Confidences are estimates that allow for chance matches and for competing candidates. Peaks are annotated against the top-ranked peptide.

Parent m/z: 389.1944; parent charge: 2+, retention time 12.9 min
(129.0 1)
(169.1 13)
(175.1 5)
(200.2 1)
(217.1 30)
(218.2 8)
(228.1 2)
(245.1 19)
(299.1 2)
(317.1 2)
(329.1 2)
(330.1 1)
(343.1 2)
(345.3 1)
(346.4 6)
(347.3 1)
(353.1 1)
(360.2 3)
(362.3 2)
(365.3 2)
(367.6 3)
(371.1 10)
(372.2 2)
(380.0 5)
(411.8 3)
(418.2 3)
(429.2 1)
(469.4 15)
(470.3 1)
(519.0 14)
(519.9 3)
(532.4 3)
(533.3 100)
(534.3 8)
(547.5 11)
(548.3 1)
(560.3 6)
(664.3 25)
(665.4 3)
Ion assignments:
217.1	a2
218.2	y2
245.1	b2
343.1	b3-NH3
360.2	b3
418.2	y4
532.4	a5
533.3	y5
534.3	y5 M+1
560.3	b5
664.3	y6
665.4	y6 M+1
Peptide call: IMDAEAK [0.99]
Modified residues: none | Precursor mass error: +0.5 ppm | Matched intensity: 65% | Backbone bonds with an ion: 4 of 6 | Order not fixed by the main ion series: A4-E5, A6-K7

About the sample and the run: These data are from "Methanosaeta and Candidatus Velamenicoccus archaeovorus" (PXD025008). The proteins were cleaved with trypsin. Instrument and fragmentation method: LTQ Orbitrap Velos, CID. Fragment masses are of low resolution, good to about 0.5 m/z.